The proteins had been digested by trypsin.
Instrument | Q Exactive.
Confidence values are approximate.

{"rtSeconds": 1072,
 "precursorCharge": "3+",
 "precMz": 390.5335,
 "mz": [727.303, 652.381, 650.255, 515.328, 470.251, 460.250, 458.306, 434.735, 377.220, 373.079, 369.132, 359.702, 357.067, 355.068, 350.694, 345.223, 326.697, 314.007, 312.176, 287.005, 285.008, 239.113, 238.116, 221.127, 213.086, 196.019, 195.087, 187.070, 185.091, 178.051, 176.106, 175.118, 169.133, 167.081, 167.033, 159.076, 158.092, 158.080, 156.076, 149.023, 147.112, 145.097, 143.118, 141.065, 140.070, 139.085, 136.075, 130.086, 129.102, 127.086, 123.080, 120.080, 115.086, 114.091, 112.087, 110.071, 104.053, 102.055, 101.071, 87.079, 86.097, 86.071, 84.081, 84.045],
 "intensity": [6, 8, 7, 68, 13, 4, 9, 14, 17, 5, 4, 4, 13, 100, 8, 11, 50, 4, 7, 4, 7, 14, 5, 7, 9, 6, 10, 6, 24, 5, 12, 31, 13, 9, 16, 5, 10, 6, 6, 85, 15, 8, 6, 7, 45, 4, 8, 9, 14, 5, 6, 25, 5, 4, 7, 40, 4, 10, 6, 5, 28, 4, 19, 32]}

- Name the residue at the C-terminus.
  Arginine [R].

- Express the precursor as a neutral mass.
  From (m/z − 1.00728) × 3 we get 1168.579 Da.

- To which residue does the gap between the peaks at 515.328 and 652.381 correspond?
  The residue matching the gap of 137.053 is histidine (H), residue mass 137.059.

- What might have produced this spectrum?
  ETADTHGIAVR
Match confidence: 99%

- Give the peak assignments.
  84.05 (imm(E-H2O)) | 86.10 (imm(L/I)) | 102.06 (a1) | 110.07 (imm(H)) | 112.09 (imm(R-NH3)) | 158.09 (y1-NH3) | 175.12 (y1) | 213.09 (b2-H2O) | 326.70 (y6^2) | 345.22 (y3) | 377.22 (y7^2) | 434.74 (y8^2) | 458.31 (y4) | 470.25 (y9^2) | 515.33 (y5) | 652.38 (y6)

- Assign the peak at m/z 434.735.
  Ion y8^2 is the peak at m/z 434.735: the last 8 residues (DTHGIAVR), charge 2+.

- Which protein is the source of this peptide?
  YncE family protein (NITMOv2_4499, A0A0K2GIT7), residues 401 to 411.

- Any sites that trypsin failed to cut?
  None were missed.